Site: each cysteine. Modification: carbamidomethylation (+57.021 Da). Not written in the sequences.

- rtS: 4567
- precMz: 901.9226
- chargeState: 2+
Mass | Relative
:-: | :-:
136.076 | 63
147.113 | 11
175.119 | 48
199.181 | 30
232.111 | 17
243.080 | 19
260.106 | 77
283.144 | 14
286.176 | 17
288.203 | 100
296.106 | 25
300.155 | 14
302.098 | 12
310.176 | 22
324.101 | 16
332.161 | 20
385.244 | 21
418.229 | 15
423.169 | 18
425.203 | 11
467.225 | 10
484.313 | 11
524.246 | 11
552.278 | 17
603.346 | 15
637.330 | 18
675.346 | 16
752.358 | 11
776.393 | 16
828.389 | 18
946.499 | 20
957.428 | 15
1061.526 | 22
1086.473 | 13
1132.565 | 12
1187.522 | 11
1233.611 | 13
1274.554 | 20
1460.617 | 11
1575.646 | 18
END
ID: VCYFTAN[Deamidated]GITHIDYK (very high)
Elemental formula: C82H119N19O25S
Monoisotopic mass: 1801.8345 Da
Precursor mass error: -2.1 ppm
Explained intensity: 38%
Bond coverage: 11 of 14
From protein: Small ribosomal subunit protein bS18 (rpsR, P66467)
Protein positions: 15-29
Residues whose order the peaks leave open: V1-C2, G8-I9, H11-I12
Peaks accounted for:
b2	260.106
immonium Y	136.076
y9	1061.526
y2	310.176
y8	946.499
b3	423.169
a2	232.111
y5	675.346
y6	776.393
y11	1233.611
y10	1132.565
y3	425.203
y1	147.113
internal THID	467.225

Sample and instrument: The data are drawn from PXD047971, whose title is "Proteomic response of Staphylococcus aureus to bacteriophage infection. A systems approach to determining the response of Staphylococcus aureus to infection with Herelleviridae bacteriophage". The sample was taken from Staphylococcus aureus. Sample details: strain: SA191REV (sequence type 239); material: cells; medium: LB. The protease used was trypsin. Mass spectrometer used: Q Exactive HF.